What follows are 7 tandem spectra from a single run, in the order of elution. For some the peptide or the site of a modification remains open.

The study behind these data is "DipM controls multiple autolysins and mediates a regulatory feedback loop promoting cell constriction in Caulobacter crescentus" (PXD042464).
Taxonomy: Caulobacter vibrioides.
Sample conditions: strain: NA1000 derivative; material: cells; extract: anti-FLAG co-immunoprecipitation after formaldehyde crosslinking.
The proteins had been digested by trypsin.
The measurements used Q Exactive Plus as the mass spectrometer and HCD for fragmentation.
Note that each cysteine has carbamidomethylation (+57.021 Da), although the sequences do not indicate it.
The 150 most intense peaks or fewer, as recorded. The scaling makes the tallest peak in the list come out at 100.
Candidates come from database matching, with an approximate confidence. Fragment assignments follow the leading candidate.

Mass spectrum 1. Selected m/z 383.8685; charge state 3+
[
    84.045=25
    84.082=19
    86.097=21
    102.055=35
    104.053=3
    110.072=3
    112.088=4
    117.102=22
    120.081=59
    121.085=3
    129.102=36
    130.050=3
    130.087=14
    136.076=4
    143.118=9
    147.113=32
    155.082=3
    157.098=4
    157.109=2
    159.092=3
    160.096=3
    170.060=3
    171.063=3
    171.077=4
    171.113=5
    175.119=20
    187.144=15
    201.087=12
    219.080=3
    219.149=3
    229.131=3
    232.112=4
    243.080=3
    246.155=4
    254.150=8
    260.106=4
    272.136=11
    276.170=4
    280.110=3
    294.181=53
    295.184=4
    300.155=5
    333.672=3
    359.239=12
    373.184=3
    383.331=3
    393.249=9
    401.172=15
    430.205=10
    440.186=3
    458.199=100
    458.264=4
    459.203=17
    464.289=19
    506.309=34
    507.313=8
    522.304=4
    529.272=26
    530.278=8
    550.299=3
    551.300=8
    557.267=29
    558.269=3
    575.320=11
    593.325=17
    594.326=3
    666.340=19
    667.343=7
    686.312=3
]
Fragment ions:
y1+ 147.113
y2+ 294.181
y3+ 393.249
y4+ 464.289
y5+ 593.325
b2+ 272.136
b4+ 458.199
b5+ 557.267
b6+ 686.312
y1-H2O+ 129.102
y1-NH3+ 130.087
y2-H2O+ 276.170
y5-H2O+ 575.320
b4-H2O+ 440.186
a3+ 373.184
a4+ 430.205
a5+ 529.272
int(AV-CO) 143.118
int(GV) 157.098
int(AV) 171.113
int(EA) 201.087
int(VEA) 300.155
imm E-H2O 84.045
imm K-NH3 84.082
imm E 102.055
imm R-NH3 112.088
imm F 120.081
imm F M+1 121.085
y2+ M+1 295.184
b4+ M+1 459.203
a5+ M+1 530.278
b5+ M+1 558.269
y5+ M+1 594.326
Putative peptide: RDEGVEAVFK
Est. probability: 0.99
Lower-ranked matches: -
Molecular formula: C50H80N14O17; Cleavages seen: 7 of 9

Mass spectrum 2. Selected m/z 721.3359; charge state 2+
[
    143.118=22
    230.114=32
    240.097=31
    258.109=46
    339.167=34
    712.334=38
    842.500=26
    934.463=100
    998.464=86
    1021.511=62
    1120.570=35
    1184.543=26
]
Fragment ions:
y8+ 998.464
y10+ 1184.543
b2+ 258.109
y8-CH4SO+ 934.463
y10-CH4SO+ 1120.570
b2-H2O+ 240.097
b3-H2O+ 339.167
a2+ 230.114
precursor-H2O++ 712.334
Putative peptide: QEVSPTYDSLM(ox)R
Est. probability: 0.60
Lower-ranked matches: -

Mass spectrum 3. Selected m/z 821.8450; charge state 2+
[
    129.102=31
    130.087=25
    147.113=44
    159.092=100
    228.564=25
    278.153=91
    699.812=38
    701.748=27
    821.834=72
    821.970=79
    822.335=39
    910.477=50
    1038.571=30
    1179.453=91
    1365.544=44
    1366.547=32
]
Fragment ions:
y1+ 147.113
y2+ 278.153
y11++ 699.812
b10+ 1179.453
b11+ 1365.544
y1-H2O+ 129.102
y1-NH3+ 130.087
imm W 159.092
b11+ M+1 1366.547
Putative peptide: EDFSDRNDAEWMK
Est. probability: 0.90
Lower-ranked matches: -
Molecular formula: C69H99N19O26S; Cleavages seen: 4 of 12

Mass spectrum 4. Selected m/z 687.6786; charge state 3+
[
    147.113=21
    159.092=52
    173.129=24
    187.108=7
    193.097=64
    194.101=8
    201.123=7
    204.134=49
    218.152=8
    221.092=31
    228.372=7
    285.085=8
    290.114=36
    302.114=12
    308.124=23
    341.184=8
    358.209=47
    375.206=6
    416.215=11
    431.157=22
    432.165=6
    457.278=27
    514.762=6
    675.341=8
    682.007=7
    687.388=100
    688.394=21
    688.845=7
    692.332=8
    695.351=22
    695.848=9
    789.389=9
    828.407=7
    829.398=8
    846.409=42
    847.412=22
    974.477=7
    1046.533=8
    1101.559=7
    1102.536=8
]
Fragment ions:
y1+ 147.113
y2+ 204.134
y4+ 416.215
y6+ 692.332
y12++ 695.351
b2+ 302.114
b3+ 431.157
y2-NH3+ 187.108
precursor-NH3+++ 682.007
imm W 159.092
y12++ M+1 695.848
Putative peptide: WDEIKPQVHHVEFPDGK
Est. probability: 0.90
Lower-ranked matches: -
Molecular formula: C95H137N25O27; Cleavages seen: 7 of 16

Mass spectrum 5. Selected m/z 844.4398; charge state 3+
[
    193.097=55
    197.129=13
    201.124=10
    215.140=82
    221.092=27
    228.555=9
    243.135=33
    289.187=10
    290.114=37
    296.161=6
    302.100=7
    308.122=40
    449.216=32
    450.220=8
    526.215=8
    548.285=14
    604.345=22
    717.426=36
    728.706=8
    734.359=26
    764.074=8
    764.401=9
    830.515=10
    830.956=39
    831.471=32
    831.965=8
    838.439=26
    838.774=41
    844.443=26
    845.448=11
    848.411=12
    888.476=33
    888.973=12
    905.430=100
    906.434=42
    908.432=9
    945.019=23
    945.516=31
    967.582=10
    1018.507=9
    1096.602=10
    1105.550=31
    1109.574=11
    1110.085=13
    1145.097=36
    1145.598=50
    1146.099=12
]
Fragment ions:
y5+ 604.345
y6+ 717.426
y7+ 830.515
y8+ 967.582
y9+ 1096.602
y14++ 830.956
y15++ 888.476
y16++ 945.019
y19++ 1109.574
y20++ 1145.097
b2+ 243.135
b3-H2O+ 296.161
b5-H2O+ 526.215
a2+ 215.140
precursor-H2O+++ 838.439
precursor+++ 844.443
int(IS) 201.124
int(ADD) 302.100
precursor-H2O+++ M+1 838.774
y15++ M+1 888.973
y16++ M+1 945.516
y20++ M+1 1145.598
y20++ M+2 1146.099
Putative peptide: EIADDVIDHEGLKEHLISTLQR
Est. probability: 0.90
Lower-ranked matches: -
Molecular formula: C109H179N31O38; Cleavages seen: 10 of 21

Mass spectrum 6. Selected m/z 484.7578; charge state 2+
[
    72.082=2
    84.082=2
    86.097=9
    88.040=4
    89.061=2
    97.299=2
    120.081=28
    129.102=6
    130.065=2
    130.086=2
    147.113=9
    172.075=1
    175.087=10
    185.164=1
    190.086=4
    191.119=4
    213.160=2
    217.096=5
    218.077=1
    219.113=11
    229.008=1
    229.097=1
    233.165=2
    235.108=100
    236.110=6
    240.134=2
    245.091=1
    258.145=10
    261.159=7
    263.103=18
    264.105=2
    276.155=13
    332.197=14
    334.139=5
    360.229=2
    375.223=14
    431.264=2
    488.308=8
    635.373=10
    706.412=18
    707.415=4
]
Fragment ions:
y1+ 147.113
y2+ 276.155
y3+ 375.223
y4+ 488.308
y5+ 635.373
y6+ 706.412
b2+ 263.103
b3+ 334.139
y1-H2O+ 129.102
y1-NH3+ 130.086
y2-H2O+ 258.145
b2-H2O+ 245.091
a1+ 88.040
a2+ 235.108
int(LV-CO) 185.164
int(FA-CO) 191.119
int(LV) 213.160
int(FA) 219.113
int(FL-CO) 233.165
int(FL) 261.159
int(AFL) 332.197
int(FLV) 360.229
int(AFLV) 431.264
imm V 72.082
imm K-NH3 84.082
imm L/I 86.097
imm F 120.081
a2+ M+1 236.110
b2+ M+1 264.105
y6+ M+1 707.415
Putative peptide: DFAFLVEK
Est. probability: 0.99
Lower-ranked matches: -
Molecular formula: C47H69N9O13; Cleavages seen: 6 of 7

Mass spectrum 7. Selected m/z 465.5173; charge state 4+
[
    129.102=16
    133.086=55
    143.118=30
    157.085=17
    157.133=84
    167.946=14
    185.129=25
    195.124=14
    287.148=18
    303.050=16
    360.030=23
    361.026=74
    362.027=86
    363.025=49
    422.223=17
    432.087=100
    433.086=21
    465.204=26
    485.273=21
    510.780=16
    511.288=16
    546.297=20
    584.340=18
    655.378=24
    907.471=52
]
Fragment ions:
y4+ 422.223
y8+ 907.471
y9++ 510.780
y10++ 546.297
b5+ 485.273
b6+ 584.340
b7+ 655.378
y1-H2O+ 129.102
a2+ 143.118
Putative peptide: GIDKAVAIAIEDIKTSSK
Est. probability: 0.90
Lower-ranked matches: -
Molecular formula: C81H143N21O28; Cleavages seen: 7 of 17